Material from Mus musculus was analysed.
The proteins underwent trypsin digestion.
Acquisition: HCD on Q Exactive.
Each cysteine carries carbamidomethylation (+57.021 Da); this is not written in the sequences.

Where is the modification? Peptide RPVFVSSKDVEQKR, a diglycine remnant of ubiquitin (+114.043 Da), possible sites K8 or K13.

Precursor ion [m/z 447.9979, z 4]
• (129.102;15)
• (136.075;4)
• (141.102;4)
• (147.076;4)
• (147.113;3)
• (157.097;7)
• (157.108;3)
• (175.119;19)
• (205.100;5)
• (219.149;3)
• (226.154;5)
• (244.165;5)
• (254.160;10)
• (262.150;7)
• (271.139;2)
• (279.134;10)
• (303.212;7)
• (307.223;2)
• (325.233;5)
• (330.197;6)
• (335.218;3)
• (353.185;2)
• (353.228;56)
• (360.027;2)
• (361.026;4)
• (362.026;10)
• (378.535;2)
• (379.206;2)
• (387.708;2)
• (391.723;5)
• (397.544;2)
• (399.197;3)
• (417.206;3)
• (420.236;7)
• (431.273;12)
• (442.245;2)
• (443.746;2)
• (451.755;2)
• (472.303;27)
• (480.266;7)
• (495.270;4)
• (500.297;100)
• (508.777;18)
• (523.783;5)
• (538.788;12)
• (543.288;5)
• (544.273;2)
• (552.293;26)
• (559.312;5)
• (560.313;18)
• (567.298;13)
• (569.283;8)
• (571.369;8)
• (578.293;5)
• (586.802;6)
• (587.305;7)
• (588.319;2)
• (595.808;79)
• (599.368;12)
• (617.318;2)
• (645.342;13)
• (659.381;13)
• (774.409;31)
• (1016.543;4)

For y4+ at 560.313, y5+ at 659.381 and y6+ at 774.409, K8 gives a match and placement on K13 gives none. The site is K8: RPVFVSSK[+114.0429]DVEQKR.

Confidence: 0.99
Peaks accounted for: y1-H2O+ at 157.108; y1+ at 175.119; b2+ at 254.160; y2+ at 303.212; a3+ at 325.233; y5++ at 330.197; b3-H2O+ at 335.218; b3+ at 353.228; y6++ at 387.708; y9+++ at 397.544; int(SSK[+114.0429]-H2O) at 399.197; int(SSK[+114.0429]) at 417.206; y3+ at 431.273; p-NH3++++ at 443.746; a4+ at 472.303; b4+ at 500.297; y7++ at 508.777; y4-NH3+ at 543.288; int(SK[+114.0429]DV) at 544.273; y8++ at 552.293; y4+ at 560.313; a5+ at 571.369; y9-H2O++ at 586.802; y9-H2O++ isotope at 587.305; y9++ at 595.808; b5+ at 599.368; y10++ at 645.342; y5+ at 659.381; y6+ at 774.409; y7+ at 1016.543